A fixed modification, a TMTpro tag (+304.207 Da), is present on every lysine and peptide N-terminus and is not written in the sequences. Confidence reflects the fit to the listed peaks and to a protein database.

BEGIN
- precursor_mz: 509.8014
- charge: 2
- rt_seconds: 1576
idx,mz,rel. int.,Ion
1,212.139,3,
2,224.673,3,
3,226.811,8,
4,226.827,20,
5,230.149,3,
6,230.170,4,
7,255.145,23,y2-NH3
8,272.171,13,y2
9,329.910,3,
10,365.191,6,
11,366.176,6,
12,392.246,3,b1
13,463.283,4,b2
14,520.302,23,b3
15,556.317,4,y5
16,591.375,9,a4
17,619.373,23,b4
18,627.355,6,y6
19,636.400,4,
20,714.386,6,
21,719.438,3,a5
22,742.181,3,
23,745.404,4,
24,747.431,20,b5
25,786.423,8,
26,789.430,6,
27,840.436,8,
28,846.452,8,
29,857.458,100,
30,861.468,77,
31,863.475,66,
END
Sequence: SAGVQPR
Match confidence: secure, 99%
PTMs: only the fixed ones; Theoretical neutral mass: 1017.5892 Da; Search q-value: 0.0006; Source protein: Periplasmic protease (Bd2627, Q6MJY9); Position in protein: 145-151; Taxon: Bdellovibrio bacteriovorus; Residues the ladder does not order: P6-R7

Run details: The sample material stems from Bdellovibrio bacteriovorus HD100. Conditions of this sample: strain: HD100 and K-12 MG1655; material: cell pellet; genotype: wild type; medium: Ca/HEPES buffer. Enzymatic digestion was performed using trypsin. Instrument used: Orbitrap Fusion Lumos.